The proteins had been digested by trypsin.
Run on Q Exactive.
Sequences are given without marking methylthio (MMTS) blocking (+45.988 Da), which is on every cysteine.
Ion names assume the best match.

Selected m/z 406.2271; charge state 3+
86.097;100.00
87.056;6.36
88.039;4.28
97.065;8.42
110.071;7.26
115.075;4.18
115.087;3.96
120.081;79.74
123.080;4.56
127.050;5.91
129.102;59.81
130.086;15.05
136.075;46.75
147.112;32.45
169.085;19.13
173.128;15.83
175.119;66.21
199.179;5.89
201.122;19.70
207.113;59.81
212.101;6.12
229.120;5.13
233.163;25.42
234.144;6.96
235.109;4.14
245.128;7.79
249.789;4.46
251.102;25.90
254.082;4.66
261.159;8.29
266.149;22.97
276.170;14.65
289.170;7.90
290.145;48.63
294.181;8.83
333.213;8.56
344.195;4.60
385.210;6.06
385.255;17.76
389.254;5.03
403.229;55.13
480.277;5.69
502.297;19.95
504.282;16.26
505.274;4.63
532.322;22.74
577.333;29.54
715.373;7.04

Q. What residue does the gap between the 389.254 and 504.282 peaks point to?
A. The gap is 115.028, which matches aspartate (D), residue mass 115.027.

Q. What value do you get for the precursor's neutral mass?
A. 1215.659 Da. Working: subtract the proton mass 1.00728 from the m/z, then multiply by 3.

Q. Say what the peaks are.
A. 86.097 imm(L/I); 87.056 imm(N); 88.039 imm(D); 120.081 imm(F); 175.119 y1; 201.122 int(LD-CO); 212.101 int(PN); 229.120 int(LD); 276.170 b2; 290.145 y2; 389.254 b3; 403.229 y3; 502.297 y4; 504.282 b4; 715.373 b6

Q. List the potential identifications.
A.
1. FKLDPNVIDR [99%]